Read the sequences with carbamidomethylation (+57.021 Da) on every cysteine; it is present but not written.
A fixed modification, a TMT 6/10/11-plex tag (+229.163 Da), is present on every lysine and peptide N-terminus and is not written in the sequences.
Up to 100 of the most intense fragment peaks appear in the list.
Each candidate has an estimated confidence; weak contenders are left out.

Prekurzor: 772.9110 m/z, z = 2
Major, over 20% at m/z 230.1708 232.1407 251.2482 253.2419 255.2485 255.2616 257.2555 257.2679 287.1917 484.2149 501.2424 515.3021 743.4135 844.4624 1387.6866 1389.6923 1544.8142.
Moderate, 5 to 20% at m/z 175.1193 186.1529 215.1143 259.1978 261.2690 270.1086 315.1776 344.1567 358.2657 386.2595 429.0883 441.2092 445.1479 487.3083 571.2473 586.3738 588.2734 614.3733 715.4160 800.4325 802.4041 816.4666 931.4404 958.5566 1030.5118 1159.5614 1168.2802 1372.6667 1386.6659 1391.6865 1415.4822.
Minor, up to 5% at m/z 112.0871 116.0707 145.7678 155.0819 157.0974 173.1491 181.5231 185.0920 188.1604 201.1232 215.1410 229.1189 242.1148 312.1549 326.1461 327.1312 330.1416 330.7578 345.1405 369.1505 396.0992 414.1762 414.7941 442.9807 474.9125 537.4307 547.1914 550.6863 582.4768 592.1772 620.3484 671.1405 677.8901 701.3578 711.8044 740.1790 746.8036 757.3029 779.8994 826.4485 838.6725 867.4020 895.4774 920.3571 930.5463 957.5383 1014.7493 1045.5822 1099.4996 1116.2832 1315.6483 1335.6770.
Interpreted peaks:
ion	m/z
y1 +R	175.1193
y2 +G	232.1407
y5 +PGD	501.2424
y6 +S	588.2734
y7 +I	701.3578
y8 +T	802.4041
y9 +E	931.4404
y10 +V	1030.5118
y11 +E	1159.5614
b1 +G	287.1917
b2 +V	386.2595
b3 +E	515.3021
b4 +V	614.3733
b5 +E	743.4135
b6 +T	844.4624
b7 +I	957.5383
y2-NH3	215.1143
y3-NH3	330.1416
y5-NH3	484.2149
y6-NH3	571.2473
b6-H2O	826.4485
a1	259.1978
a2	358.2657
a3	487.3083
a4	586.3738
a5	715.4160
a6	816.4666
p	1544.8142
internal SPG	242.1148
internal PGD	270.1086
internal PGDG	327.1312
Imm-R-NH3	112.0871
tag ion	230.1708
Possible peptides:
  GVEVETISPGDGR | confident, 99%
Modified residues: only the fixed ones
Error: +1.9 ppm
Explained intensity: 48%
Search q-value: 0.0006
Protein match: peptidylprolyl isomerase (A0A3Q2CY40)
Position in protein: 2-14
Protein's organism: Cyprinodon variegatus
Measured neutral mass: 1543.807 Da

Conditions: Sample: Cyprinodon variegatus. Experimental condition: run type: fraction series; material: liver; sex: male; TMT mix: 5 ethinyl estradiol 100 ng/L pools and 5 solvent control (DMSO) pools; time: 7 days exposure. Proteolysis: trypsin. Instrument | LTQ Orbitrap Elite.